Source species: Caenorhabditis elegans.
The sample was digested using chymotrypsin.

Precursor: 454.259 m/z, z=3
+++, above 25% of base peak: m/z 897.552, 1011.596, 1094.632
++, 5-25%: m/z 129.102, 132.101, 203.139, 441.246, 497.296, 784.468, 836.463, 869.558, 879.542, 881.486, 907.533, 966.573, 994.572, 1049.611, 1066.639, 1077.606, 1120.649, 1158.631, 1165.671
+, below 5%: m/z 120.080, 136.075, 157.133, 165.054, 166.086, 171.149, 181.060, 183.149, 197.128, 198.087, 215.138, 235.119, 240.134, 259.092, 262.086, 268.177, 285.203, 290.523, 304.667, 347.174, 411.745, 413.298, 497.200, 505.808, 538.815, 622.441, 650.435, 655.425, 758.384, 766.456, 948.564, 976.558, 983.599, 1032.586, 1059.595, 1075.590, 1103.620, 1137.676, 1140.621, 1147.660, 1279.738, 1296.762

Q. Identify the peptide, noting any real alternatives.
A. KRKLEELNM[+15.9949]AL (confident, 99%)

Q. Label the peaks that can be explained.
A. b8 (1011.596), b7 (897.552), b9-CH4SO (1094.632), y1 (132.101), b8-NH3 (994.572), b6 (784.468), b9 (1158.631), a7 (869.558), b7-H2O (879.542), b8-H2O²⁺ (497.296), y2 (203.139), b10-CH4SO (1165.671), a8 (983.599), b5 (655.425), b6-H2O (766.456), b9-H2O (1140.621), b2-NH3 (268.177), internal EE (259.092), internal NM[+15.9949] (262.086), b2 (285.203), b3 (413.298)

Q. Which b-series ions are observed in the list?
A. b2, b3, b5, b6, b7, b8 and b9.

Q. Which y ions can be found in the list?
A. y1 and y2.

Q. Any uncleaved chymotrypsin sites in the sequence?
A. 2: after L4 and L7.

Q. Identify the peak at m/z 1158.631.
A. m/z 1158.631 is identified as b9, representing the first 9 residues (KRKLEELNM), charge 1+.